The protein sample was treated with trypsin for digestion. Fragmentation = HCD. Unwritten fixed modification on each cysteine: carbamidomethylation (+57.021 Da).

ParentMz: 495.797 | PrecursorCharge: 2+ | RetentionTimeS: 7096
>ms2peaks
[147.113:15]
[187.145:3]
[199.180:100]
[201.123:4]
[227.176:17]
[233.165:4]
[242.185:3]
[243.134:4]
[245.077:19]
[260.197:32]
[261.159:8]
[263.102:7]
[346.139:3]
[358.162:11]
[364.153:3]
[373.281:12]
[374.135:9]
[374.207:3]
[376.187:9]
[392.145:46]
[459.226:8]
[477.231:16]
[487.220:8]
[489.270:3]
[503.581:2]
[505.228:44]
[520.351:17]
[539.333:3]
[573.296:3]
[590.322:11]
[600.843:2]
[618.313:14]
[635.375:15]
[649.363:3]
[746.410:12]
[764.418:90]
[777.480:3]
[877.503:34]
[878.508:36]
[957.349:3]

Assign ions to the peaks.
y1 at 147.113, a2 at 199.180, b2 at 227.176, internal-FL-CO at 233.165, y2-H2O at 242.185, internal-IE at 243.134, internal-ED at 245.077, y2 at 260.197, internal-FL at 261.159, internal-DF at 263.102, internal-IED at 358.162, y3 at 373.281, internal-EDF-H2O at 374.135, internal-DFL at 376.187, internal-EDF at 392.145, internal-DFLL at 489.270, internal-IEDF at 505.228, y4 at 520.351, a5 at 590.322, b5 at 618.313, y5 at 635.375, y6-H2O at 746.410, y6 at 764.418, y7 at 877.503, y7 13C at 878.508

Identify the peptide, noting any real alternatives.
IIEDFLLK
Confidence in the match: secure, 99%

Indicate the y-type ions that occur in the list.
y1, y2, y3, y4, y5, y6 and y7.

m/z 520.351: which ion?
That peak, m/z 520.351, is y4: the last 4 residues (FLLK), charge 1+.

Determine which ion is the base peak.
m/z 199.180 is a2: the first 2 residues (II), charge 1+, minus CO.

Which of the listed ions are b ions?
b2 and b5.